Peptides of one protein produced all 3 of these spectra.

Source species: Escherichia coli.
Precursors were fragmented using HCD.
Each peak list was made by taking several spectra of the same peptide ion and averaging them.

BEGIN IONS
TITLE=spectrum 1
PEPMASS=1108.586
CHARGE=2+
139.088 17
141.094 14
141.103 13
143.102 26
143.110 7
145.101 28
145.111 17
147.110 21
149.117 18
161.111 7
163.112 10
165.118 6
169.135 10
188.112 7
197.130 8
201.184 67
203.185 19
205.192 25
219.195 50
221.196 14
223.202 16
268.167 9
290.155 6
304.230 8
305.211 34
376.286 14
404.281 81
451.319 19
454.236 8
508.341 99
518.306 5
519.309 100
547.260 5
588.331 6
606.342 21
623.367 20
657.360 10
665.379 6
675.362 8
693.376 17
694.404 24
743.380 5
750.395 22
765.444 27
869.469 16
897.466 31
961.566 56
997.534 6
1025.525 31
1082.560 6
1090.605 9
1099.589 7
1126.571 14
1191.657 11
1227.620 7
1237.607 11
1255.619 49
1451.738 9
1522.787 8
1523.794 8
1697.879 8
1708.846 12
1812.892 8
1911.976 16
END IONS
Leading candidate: [+304.2054]-VDSSGFQTEPVAADGK[+304.2054]
Assignment confidence: 0.99
Alternative assignments: none close
Assigned peaks: internal PV-CO (169.14); internal PV (197.13); internal PVA (268.17); tag ion (305.21); a1 (376.29); b1 (404.28); y1 (451.32); internal PVAAD (454.24); y2 (508.34); b2 (519.31); b3-H2O (588.33); b3 (606.34); y3 (623.37); a4 (665.38); b4-H2O (675.36); b4 (693.38); y4 (694.40); b5 (750.40); y5 (765.44); a6 (869.47); b6 (897.47); y7 (961.57); a7 (997.53); b7 (1025.53); y8 (1090.61); precursor-H2O++ (1099.59); b8 (1126.57); y9 (1191.66); a9 (1227.62); b9-H2O (1237.61); b9 (1255.62); b11 (1451.74); b12 (1522.79); y12 (1523.79); y14 (1697.88); b14 (1708.85); y15 (1812.89)

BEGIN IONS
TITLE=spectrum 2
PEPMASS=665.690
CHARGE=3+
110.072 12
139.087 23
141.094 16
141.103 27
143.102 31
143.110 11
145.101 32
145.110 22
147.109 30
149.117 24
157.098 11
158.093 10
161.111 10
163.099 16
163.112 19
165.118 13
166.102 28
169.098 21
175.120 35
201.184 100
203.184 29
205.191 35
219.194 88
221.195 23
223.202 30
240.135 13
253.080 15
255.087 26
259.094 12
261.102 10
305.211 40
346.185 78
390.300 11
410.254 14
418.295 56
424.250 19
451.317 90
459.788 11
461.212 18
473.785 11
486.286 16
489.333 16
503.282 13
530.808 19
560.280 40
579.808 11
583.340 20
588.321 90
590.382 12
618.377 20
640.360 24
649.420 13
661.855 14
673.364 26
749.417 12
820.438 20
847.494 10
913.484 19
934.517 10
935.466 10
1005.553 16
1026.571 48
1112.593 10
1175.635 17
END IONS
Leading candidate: [+304.2054]-RELGSVNDFIVDGNR
Assignment confidence: 0.99
Alternative assignments: none close
Assigned peaks: y1-NH3 (158.09); y1 (175.12); tag ion (305.21); y3 (346.19); b5++ (424.25); y4 (461.21); b6++ (473.79); b7++ (530.81); y5 (560.28); b8-NH3++ (579.81); b8++ (588.32); b9++ (661.86); y6 (673.36); y7 (820.44); b5 (847.49); y8 (935.47); b8 (1175.64)

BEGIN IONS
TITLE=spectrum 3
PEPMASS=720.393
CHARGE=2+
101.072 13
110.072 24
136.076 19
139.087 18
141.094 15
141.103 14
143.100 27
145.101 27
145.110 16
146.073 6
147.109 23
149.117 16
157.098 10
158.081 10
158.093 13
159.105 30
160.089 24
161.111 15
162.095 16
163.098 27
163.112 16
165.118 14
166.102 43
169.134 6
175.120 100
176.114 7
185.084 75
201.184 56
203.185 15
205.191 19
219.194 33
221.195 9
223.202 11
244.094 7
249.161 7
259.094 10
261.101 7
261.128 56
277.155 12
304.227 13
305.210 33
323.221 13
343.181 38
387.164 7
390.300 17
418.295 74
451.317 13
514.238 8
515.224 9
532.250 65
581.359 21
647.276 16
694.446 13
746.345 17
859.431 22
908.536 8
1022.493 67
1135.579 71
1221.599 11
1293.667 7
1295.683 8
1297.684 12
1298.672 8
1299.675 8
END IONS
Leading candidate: [+304.2054]-IYLVDQNDR
Assignment confidence: 0.99
Alternative assignments: none close
Assigned peaks: imm(Q) (101.07); imm(Y) (136.08); y1-NH3 (158.09); y1 (175.12); tag ion (305.21); y3-NH3 (387.16); a1 (390.30); b1 (418.30); y4-H2O (514.24); y4-NH3 (515.22); y4 (532.25); b2 (581.36); y5 (647.28); b3 (694.45); y6 (746.35); y7 (859.43); b5 (908.54); y8 (1022.49)

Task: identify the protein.
Outer membrane protein assembly factor BamB (bamB, P77774).

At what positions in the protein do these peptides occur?
RELGSVNDFIVDGNR (281-295), IYLVDQNDR (296-304), VDSSGFQTEPVAADGK (362-377).

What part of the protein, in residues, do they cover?
Sequence coverage: 40/392 residues, 10%.